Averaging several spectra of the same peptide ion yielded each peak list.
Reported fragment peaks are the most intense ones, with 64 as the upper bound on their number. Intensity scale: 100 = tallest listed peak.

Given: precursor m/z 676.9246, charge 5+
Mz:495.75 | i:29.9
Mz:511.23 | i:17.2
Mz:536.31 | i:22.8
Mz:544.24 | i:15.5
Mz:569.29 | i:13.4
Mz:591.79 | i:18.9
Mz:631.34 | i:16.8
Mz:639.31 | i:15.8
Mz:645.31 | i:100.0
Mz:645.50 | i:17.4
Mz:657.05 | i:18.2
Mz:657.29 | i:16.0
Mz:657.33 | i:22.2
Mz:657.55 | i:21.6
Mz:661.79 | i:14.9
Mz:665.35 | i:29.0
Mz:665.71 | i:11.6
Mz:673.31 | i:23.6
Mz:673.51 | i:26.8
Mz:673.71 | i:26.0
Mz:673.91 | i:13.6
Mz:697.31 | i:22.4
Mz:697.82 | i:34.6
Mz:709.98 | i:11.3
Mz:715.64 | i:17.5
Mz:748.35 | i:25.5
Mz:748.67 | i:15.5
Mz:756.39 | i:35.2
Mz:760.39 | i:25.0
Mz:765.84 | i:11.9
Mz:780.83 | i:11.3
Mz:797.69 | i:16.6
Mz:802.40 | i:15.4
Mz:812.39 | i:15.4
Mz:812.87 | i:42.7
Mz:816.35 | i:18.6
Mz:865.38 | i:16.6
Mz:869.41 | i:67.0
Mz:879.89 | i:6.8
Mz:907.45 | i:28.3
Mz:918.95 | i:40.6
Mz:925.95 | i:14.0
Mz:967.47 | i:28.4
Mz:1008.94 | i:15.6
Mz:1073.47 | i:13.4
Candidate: GTFHTLVPHFVEAGELDHALSC(+57.02)C(+57.02)HEIFTR
Chance of being right: 0.90
Chemical formula: C150H222N42O44S2; Monoisotopic mass: 3379.5867 Da; Cleavages seen: 13 of 28; Order not fixed by the main ion series: G1-T5, P8-H9, E12-E15, L16-D17, L20-C23, I26-R29
Matched peaks:
| m/z | ion |
|---|---|
| 536.31 | y4 |
| 665.35 | y5 |
| 802.40 | y6 |
| 661.79 | y10 2+ |
| 697.31 | y11 2+ |
| 765.84 | y12 2+ |
| 879.89 | y14 2+ |
| 715.64 | y18 3+ |
| 748.67 | y19 3+ |
| 797.69 | y20 3+ |
| 544.24 | b5 |
| 657.33 | b6 |
| 756.39 | b7 |
| 495.75 | b9 2+ |
| 569.29 | b10 2+ |
| 925.95 | b17 2+ |
| 639.31 | b6-H2O |
| 673.31 | precursor-H2O 5+ |
| 673.51 | precursor-NH3 5+ |
| 673.71 | precursor-NH3 5+ M+1 |
| 673.91 | precursor-NH3 5+ M+2 |
| 697.82 | y11 2+ M+1 |

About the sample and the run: The sample derives from Zea mays. Method used for fragmentation: CID.